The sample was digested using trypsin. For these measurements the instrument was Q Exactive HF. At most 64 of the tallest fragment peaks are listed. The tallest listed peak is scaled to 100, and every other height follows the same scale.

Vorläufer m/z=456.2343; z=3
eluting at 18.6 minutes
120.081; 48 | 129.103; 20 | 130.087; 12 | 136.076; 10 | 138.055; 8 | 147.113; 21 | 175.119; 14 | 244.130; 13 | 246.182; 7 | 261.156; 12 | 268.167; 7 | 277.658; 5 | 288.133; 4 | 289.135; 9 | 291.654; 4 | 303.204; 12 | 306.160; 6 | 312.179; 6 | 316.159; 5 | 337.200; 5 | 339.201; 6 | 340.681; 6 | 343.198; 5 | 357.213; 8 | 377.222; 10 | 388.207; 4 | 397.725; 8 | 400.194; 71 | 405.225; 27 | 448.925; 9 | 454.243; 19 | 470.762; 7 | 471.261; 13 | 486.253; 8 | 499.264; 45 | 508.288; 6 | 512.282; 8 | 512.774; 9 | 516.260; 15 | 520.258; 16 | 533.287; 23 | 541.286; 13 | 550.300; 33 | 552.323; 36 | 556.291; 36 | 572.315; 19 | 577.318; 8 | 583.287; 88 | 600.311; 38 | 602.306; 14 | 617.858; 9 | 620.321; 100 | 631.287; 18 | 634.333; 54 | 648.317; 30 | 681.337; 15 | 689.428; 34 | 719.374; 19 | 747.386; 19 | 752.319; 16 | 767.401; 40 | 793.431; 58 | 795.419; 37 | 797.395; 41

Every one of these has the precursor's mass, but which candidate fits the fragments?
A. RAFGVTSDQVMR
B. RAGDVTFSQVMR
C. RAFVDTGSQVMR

Choice B (RAGDVTFSQVMR). The b and y ions that match come to 6 for A, 9 for B and 6 for C.

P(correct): 99%
Assigned peaks: y1 (175.12), y2 (306.16), y3 (405.23), y4 (533.29), y5 (620.32), b4 (400.19), b5 (499.26), b6 (600.31), b7 (747.39), y2-NH3 (289.14), y3-NH3 (388.21), y4-NH3 (516.26), y5-H2O (602.31), b6-NH3 (583.29), b6-H2O++ (291.65), a6 (572.32), immonium F (120.08)